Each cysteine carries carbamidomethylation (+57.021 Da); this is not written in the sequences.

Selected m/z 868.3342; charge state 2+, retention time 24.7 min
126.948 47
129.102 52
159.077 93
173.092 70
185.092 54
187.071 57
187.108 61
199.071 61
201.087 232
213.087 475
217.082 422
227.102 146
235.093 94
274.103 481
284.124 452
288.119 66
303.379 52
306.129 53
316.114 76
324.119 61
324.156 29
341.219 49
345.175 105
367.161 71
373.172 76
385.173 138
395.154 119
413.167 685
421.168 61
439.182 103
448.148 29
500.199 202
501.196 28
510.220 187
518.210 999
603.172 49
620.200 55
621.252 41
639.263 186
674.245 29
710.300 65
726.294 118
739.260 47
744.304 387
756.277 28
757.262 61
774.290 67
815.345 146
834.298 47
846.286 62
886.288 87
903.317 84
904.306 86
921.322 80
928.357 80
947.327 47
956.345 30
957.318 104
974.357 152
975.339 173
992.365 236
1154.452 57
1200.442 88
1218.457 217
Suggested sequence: SADVGDNDM(+15.99)APEPDAES (very high)
Elemental formula: C67H102N18O34S | Monoisotopic mass: 1734.6527 Da | Precursor error: +0.7 ppm | Backbone bonds with an ion: 9 of 16 | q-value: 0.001 | Observed mass: 1734.654 Da | Order not fixed by the main ion series: S1-A2, G5-D8, P11-E12, P13-D14, E16-S17
Peak labels:
ion	m/z
b(2)+	159.077
int(AE-CO)	173.092
int(PD-CO)	185.092
int(AD)	187.071
int(AE)	201.087
int(PD)	213.087
y(2)-H2O+	217.082
int(PE)	227.102
y(2)+	235.093
b(3)+	274.103
int(PDA)	284.124
y(3)-H2O+	288.119
y(3)+	306.129
int(DAE)	316.114
int(PEP)	324.156
a(4)+	345.175
b(4)+	373.172
int(EPDA)	413.167
int(PEPD)	439.182
int(NDM(+15.99)A)	448.148
y(5)-H2O+	500.199
int(PEPDA)	510.220
y(5)+	518.210
int(PEPDAE)	639.263
y(7)-H2O+	726.294
y(7)+	744.304
b(8)-H2O+	756.277
b(8)-NH3+	757.262
b(8)+	774.290
y(8)+	815.345
b(9)-H2O+	903.317
b(9)-NH3+	904.306
b(9)+	921.322
b(10)-H2O+	974.357
b(10)-NH3+	975.339
b(10)+	992.365
b(12)-H2O+	1200.442
b(12)+	1218.457

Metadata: Peptides were produced with trypsin as the protease. Fragmentation was carried out by HCD.